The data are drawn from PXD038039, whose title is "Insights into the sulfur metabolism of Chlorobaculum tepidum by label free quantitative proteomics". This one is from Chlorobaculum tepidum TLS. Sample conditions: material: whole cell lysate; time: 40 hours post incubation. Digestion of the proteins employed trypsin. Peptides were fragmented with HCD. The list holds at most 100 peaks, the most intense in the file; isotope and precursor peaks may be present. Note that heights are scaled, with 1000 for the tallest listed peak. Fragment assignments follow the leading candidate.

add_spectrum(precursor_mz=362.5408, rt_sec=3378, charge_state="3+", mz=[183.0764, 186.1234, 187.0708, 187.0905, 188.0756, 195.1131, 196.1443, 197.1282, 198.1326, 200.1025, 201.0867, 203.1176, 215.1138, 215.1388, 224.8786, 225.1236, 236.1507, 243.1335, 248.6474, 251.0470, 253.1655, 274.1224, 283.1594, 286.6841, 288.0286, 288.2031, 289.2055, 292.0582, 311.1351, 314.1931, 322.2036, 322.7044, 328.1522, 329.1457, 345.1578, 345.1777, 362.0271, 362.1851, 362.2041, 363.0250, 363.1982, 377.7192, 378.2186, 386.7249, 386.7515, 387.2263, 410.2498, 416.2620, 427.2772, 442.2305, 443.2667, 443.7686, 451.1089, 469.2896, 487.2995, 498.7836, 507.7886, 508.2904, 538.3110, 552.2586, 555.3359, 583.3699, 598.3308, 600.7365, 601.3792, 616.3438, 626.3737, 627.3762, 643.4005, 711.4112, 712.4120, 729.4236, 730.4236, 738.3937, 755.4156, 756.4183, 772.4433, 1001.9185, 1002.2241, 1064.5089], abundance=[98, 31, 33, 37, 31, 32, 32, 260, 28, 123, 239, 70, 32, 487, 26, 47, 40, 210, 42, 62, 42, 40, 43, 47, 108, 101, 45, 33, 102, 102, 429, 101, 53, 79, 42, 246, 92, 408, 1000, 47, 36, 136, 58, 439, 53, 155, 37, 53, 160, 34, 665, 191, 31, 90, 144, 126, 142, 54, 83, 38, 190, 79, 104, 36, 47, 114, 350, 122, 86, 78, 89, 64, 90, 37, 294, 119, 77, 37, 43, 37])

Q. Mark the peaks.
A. 443.27: y7++, 215.14: internal EI-CO, 386.72: y6++, 322.20: y5++, 626.37: y5-NH3+, 755.42: y6-NH3+, 201.09: b2+, 243.13: internal EI, 443.77: y7++ M+1, 555.34: y4-NH3+, 427.28: y3-NH3+, 387.23: y6++ M+1, 507.79: y8++, 377.72: y6-H2O++, 498.78: y8-H2O++, 200.10: internal AQ, 627.38: y5-NH3+ M+1, 756.42: y6-NH3+ M+1, 311.14: internal EAQ-H2O, 314.19: y2-NH3+, 322.70: y5++ M+1, 183.08: b2-H2O+, 469.29: internal AQLR, 643.40: y5+, 329.15: internal EAQ, 772.44: y6+, 378.22: y6-H2O++ M+1, 508.29: y8++ M+1, 286.68: y4++, 225.12: internal EI-H2O, 442.23: internal IEAQ

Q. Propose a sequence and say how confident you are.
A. AEIEAQLRR
Match confidence: 0.99
Could also be: none found

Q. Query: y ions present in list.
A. y4, y5, y6, y7 and y8.

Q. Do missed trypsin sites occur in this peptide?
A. The number of missed sites is 1: after R8.

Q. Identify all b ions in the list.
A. b2.

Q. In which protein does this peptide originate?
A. Agmatine deiminase (CT1508, Q8KCB6), residues 187 to 195.